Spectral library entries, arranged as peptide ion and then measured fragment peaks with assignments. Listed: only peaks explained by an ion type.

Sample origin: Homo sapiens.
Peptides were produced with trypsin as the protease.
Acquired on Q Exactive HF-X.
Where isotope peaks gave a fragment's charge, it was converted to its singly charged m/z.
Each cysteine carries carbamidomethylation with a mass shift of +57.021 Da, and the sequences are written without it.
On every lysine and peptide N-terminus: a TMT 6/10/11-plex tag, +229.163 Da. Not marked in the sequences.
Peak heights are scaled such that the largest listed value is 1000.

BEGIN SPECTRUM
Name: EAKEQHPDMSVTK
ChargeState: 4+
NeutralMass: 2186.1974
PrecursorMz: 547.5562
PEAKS
(101.071 27) <immonium Q> / (110.071 367) <immonium H> / (185.092 94) <internal-PD-CO> / (213.087 315) <internal-PD> / (230.170 233) <cleaved tag> / (344.127 50) <internal-PDM> / (359.213 31) <b1> / (376.276 398) <y1> / (431.159 45) <internal-PDMS> / (477.324 560) <y2> /
(576.391 182) <y3> / (663.425 274) <y4> / (787.507 60) <b3> / (794.465 163) <y5> / (888.555 89) <a4> / (909.492 124) <y6> / (916.550 332) <b4> / (1006.544 84) <y7> / (1016.614 327) <a5> / (1044.609 1000) <b5> /
(1153.674 780) <a6> / (1181.669 632) <b6> / (1376.725 25) <b8-NH3> / (1393.748 720) <b8> / (1524.789 34) <b9> / (1593.810 166) <b10-H2O>
END SPECTRUM
Match confidence: almost certain, 99%

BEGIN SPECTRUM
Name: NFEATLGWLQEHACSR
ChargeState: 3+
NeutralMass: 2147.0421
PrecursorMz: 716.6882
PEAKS
(101.071 72) <immonium Q> / (102.055 83) <immonium E> / (110.071 356) <immonium H> / (120.081 353) <immonium F> / (159.092 697) <immonium W> / (175.119 223) <y1> / (230.170 1000) <cleaved tag> / (344.213 93) <b1> / (422.182 69) <y3> / (491.281 88) <b2> /
(493.218 185) <y4> / (620.325 246) <b3> / (630.277 292) <y5> / (691.361 235) <b4> / (759.320 142) <y6> / (774.399 178) <b5-H2O> / (792.409 310) <b5> / (870.352 128) <y7-NH3> / (887.378 245) <y7> / (905.491 91) <b6> /
(962.514 365) <b7> / (1000.461 171) <y8> / (1243.560 84) <y10>
END SPECTRUM
Match confidence: almost certain, 99%

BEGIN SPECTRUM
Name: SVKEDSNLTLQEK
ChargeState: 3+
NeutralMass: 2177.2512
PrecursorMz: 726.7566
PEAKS
(101.071 18) <immonium Q> / (230.170 323) <cleaved tag> / (289.208 18) <a1> / (317.202 48) <b1> / (376.275 162) <y1> / (387.269 18) <b3++> / (505.318 114) <y2> / (616.349 22) <y3-NH3> / (633.377 147) <y3> / (746.461 119) <y4> /
(847.509 96) <y5> / (902.572 41) <b4> / (1017.598 399) <b5> / (1104.632 26) <b6> / (1161.669 73) <y8> / (1190.679 78) <a7> / (1218.672 305) <b7> / (1303.762 150) <a8> / (1331.757 156) <b8> / (1404.812 47) <a9> /
(1414.795 132) <b9-H2O> / (1432.805 181) <b9> / (1527.884 36) <b10-H2O> / (1545.892 55) <b10> / (1673.949 42) <b11> / (1802.989 38) <b12> / (2178.264 1000) <prec>
END SPECTRUM
Match confidence: almost certain, 99%